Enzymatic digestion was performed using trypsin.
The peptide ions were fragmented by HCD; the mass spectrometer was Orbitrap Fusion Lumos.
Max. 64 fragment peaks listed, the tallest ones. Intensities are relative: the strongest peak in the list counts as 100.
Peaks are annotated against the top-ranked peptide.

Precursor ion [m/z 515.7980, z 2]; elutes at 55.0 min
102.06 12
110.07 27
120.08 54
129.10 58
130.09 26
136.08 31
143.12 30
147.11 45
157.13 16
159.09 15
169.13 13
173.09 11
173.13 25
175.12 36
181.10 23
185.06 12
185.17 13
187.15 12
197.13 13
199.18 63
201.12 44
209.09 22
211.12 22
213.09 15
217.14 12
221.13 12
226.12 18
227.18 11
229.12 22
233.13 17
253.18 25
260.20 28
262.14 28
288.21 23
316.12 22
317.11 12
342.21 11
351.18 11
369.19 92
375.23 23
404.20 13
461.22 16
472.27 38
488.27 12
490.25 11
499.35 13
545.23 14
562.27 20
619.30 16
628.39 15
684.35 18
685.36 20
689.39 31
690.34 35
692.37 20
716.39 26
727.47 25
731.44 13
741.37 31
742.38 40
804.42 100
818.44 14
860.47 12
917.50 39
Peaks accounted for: 147.11 -> y1, 260.20 -> y2, 375.23 -> y3, 689.39 -> y6, 804.42 -> y7, 917.50 -> y8, 227.18 -> b2, 342.21 -> b3, 129.10 -> y1-H2O, 130.09 -> y1-NH3, 199.18 -> a2, 317.11 -> NSD internal
Interpretation: ILDINSDLK
Conf.: 0.99
PTMs: none
Chemical formula: C45H79N11O16
Matched intensity: 28%
Bonds covered: 6 of 8
Stretches of unproven order: I4-S6